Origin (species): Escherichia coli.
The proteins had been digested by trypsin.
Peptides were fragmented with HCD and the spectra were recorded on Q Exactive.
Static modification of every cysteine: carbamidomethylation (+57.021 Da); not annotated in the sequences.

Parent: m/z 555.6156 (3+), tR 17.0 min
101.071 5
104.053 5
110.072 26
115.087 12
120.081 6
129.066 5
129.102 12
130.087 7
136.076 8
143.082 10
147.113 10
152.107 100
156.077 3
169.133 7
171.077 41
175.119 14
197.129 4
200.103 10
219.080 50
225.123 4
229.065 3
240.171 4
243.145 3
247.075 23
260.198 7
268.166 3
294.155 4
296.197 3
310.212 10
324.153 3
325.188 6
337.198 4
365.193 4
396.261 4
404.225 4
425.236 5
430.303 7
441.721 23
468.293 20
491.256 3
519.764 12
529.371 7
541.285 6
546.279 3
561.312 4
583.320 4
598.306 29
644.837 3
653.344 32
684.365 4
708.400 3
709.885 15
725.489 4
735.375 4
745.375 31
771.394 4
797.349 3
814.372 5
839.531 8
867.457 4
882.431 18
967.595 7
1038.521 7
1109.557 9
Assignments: 175.12 y1; 404.23 y3; 541.29 y4; 598.31 y5; 745.38 y6; 882.43 y7; 441.72 y7²⁺; 491.26 y8²⁺; 1038.52 y9; 519.76 y9²⁺; 1109.56 y10; 653.34 y11²⁺; 709.89 y12²⁺; 247.08 b2; 546.28 y10-H2O²⁺; 644.84 y11-NH3²⁺; 229.07 b2-H2O; 219.08 a2; 129.07 int. AG; 240.17 int. K(+68.03)A-CO; 268.17 int. K(+68.03)A; 294.16 int. GVH; 310.21 int. LK(+68.03); 325.19 int. K(+68.03)AG; 365.19 int. AGVH; 101.07 immonium Q; 104.05 immonium M; 110.07 immonium H; 120.08 immonium F
Candidates:
- DMLK(+68.03)AGVHFGHQTR - 0.99
Intensity explained: 51%; Cleavages seen: 11 of 13; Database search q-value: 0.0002; Source protein: Small ribosomal subunit protein uS2 (rpsB, P0A7V2); Organism: Escherichia coli; Precursor neutral mass: 1663.825 Da; Order taken from the database: D1-M2, Q12-T13